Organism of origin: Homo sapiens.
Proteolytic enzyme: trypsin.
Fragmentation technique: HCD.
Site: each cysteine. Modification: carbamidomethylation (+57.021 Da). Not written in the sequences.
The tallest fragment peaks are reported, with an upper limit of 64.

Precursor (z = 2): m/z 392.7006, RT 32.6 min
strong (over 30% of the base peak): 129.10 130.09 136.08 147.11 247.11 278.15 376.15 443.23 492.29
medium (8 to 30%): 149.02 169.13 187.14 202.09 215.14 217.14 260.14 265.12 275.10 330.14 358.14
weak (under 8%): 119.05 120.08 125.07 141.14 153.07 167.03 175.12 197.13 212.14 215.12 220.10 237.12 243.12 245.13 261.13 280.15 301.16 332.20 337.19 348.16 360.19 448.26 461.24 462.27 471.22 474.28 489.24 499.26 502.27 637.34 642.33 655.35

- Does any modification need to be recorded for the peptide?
  No, there is none to report.

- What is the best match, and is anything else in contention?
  {"EYTLMK": "95%"}

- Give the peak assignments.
  129.10 = y1-H2O | 130.09 = y1-NH3 | 136.08 = imm(Y) | 147.11 = y1 | 187.14 = internal TL-CO | 197.13 = internal TL-H2O | 215.14 = internal TL | 217.14 = internal LM-CO | 245.13 = internal LM | 260.14 = y2-H2O | 261.13 = y2-NH3 | 265.12 = a2 | 275.10 = b2-H2O | 278.15 = y2 | 376.15 = b3-H2O | 474.28 = y4-H2O | 489.24 = b4-H2O | 492.29 = y4 | 637.34 = y5-H2O | 655.35 = y5